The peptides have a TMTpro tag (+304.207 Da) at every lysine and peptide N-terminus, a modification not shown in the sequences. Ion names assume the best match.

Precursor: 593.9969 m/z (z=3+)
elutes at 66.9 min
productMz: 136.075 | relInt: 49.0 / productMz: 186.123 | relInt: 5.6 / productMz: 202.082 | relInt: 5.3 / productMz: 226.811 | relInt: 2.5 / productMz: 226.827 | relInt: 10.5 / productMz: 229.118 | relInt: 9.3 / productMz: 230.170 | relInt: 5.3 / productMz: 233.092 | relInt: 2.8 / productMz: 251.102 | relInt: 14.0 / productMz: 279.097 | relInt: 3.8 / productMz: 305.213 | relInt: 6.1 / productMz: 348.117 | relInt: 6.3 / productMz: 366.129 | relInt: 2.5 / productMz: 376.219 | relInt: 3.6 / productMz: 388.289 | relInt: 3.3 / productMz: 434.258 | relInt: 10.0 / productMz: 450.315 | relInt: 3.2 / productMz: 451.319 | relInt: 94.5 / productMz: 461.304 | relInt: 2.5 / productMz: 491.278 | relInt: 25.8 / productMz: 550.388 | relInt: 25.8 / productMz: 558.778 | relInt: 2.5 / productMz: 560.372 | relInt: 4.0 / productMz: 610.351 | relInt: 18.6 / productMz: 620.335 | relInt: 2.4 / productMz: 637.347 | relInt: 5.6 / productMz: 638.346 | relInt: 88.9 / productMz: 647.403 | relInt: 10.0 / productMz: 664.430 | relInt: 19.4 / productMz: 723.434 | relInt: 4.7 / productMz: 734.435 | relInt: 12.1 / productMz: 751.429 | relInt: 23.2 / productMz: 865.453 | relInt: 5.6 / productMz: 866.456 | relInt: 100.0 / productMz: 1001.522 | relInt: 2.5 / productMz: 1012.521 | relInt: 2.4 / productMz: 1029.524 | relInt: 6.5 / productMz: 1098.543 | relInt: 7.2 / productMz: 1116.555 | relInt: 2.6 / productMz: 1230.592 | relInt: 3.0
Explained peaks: Y immonium at 136.075 | internal SN at 202.082 | internal ID at 229.118 | internal YS-H2O at 233.092 | internal YS at 251.102 | internal DY at 279.097 | cleaved tag at 305.213 | internal DYS-H2O at 348.117 | internal DYS at 366.129 | b1 at 434.258 | y1 at 451.319 | b2 at 491.278 | y2 at 550.388 | a3 at 610.351 | b3-H2O at 620.335 | b3 at 638.346 | y3-NH3 at 647.403 | y3 at 664.430 | a4 at 723.434 | y4-NH3 at 734.435 | b4 at 751.429 | b5 at 866.456 | a6 at 1001.522 | y6-NH3 at 1012.521 | b6 at 1029.524 | b7-H2O at 1098.543 | b7 at 1116.555 | b8 at 1230.592
Peptide: EGFIDYSNVK
Estimated confidence: 99%
Mods: only the fixed ones
Calculated monoisotopic mass: 1778.9700 Da
Backbone bonds with an ion: 9 of 9
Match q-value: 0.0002
Protein match: Large ribosomal subunit protein uL24 (rplX, Q6MPB7)
Protein positions: 56-65

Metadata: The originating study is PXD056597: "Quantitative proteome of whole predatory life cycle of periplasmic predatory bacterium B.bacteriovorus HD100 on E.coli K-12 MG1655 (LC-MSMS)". The sample under study is from Bdellovibrio bacteriovorus HD100. Experimental condition: strain: HD100 and K-12 MG1655; material: cell pellet; genotype: wild type; medium: Ca/HEPES buffer. The digestion used trypsin. The instrument was Orbitrap Fusion Lumos.